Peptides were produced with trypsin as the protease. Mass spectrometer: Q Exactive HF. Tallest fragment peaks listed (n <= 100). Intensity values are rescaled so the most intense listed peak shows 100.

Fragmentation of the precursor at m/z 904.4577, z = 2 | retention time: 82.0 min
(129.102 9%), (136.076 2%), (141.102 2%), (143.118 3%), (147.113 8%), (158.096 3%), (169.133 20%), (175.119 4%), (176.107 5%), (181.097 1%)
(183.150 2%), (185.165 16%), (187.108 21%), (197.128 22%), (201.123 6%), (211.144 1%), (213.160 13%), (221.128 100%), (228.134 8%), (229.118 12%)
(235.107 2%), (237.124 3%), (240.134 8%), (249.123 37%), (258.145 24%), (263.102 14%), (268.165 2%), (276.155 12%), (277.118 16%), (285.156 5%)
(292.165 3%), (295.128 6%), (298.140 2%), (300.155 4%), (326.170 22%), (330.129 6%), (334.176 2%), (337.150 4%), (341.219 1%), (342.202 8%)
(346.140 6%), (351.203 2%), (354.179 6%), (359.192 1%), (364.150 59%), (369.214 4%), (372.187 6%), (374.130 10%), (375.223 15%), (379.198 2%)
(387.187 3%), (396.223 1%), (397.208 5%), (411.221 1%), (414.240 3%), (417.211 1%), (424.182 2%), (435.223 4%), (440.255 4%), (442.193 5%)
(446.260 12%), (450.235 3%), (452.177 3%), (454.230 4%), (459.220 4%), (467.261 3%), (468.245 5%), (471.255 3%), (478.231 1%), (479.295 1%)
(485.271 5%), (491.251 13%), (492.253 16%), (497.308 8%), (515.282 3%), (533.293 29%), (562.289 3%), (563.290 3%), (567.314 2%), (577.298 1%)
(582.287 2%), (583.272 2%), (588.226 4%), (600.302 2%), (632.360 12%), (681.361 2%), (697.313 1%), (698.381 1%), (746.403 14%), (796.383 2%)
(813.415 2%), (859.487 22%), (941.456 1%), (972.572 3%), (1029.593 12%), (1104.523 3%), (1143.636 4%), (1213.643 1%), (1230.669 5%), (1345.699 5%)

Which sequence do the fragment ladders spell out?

Precursor at m/z 904.4577 and 2+, hence neutral mass 1806.901 Da.

We read the y series from the C-terminus, starting from water plus a proton (19.018):
y1 147.113: +128.095 = K
y2 276.155: +129.042 = E
y3 375.223: +99.068 = V
y4 446.260: +71.037 = A
y5 533.293: +87.033 = S
y6 632.360: +99.067 = V
y7 746.403: +114.043 = N
y8 859.487: +113.084 = L/I
y9 972.572: +113.085 = L/I
y10 1029.593: +57.021 = G
y11 1143.636: +114.043 = N
y12 1230.669: +87.033 = S
y13 1345.699: +115.030 = D
Difference between MH+ and the last y ion: 462.21 = a stretch that the mass alone does not identify

The b ions, taken from the N-terminus, build up from a proton (1.007):
b2 249.123: +248.116 = a gap (could be F + T, in either order)
b3 364.150: +115.027 = D

Joining the ladders at b 364.150 and y 1345.699: 99.07 = V

Result: [248.116]DVDSNGLLNVSAVEK, incomplete where a mass is shown. L stands for leucine or isoleucine, which have the same mass.

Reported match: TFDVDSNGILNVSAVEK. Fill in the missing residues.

248.116: TF, 248.116 by calculation
The peptide's calculated mass is 1806.900 Da.

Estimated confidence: high
Annotated peaks:
221.13  a2
364.15  b3
249.12  b2
533.29  y5
258.15  y2-H2O
859.49  y8
187.11  internal VS
375.22  y3
746.40  y7
263.10  internal FD
632.36  y6
276.16  y2
446.26  y4
229.12  internal VE
1029.59  y10
374.13  internal DSNG
129.10  y1-H2O
228.13  internal LN
147.11  y1
372.19  internal SNGI
201.12  internal VE-CO
330.13  internal DVD
346.14  b3-H2O
1345.70  y13
285.16  internal NGI
1230.67  y12
300.16  internal AVE
1143.64  y11
387.19  internal SAVE
515.28  y5-H2O
972.57  y9
235.11  internal FD-CO
1213.64  y12-NH3
341.22  internal ILN